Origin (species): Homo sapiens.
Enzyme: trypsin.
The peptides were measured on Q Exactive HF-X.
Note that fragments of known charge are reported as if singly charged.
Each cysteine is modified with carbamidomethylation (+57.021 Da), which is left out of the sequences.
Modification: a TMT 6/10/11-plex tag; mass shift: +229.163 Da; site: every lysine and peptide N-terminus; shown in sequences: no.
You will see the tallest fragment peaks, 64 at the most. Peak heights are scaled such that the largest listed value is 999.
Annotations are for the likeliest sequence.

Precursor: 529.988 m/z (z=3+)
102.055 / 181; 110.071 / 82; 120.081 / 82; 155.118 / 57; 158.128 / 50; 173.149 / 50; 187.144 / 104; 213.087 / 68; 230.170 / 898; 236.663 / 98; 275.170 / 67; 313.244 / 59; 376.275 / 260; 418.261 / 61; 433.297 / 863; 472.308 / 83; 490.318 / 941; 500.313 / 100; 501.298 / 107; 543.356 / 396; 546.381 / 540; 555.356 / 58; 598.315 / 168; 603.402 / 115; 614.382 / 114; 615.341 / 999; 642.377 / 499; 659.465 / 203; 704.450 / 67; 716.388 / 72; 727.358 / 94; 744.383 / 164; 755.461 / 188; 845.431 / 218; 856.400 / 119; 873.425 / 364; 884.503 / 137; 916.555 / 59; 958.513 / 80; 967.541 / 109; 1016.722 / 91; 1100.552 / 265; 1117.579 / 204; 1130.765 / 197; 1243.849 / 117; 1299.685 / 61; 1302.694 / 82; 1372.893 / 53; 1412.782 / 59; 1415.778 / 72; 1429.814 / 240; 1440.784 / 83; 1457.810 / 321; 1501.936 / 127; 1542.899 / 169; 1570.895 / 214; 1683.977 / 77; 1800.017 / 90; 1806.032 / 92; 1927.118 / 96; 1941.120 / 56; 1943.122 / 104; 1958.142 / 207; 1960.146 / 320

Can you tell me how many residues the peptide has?
It contains 11 residues.

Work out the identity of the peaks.
376.28 y1, 433.30 y2, 490.32 y3, 603.40 y4, 704.45 y5, 642.38 b4, 755.46 b5, 884.50 b6, 472.31 y3-H2O, 967.54 b7-H2O, 501.30 a3, 614.38 a4, 102.06 imm. E, 230.17 tag ion

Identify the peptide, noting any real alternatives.
NGQILETIGGK
Confidence in the match: secure, 99%

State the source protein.
Periostin (POSTN, Q15063), residues 445 to 455.

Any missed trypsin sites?
Zero.

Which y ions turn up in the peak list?
y1, y2, y3, y4 and y5.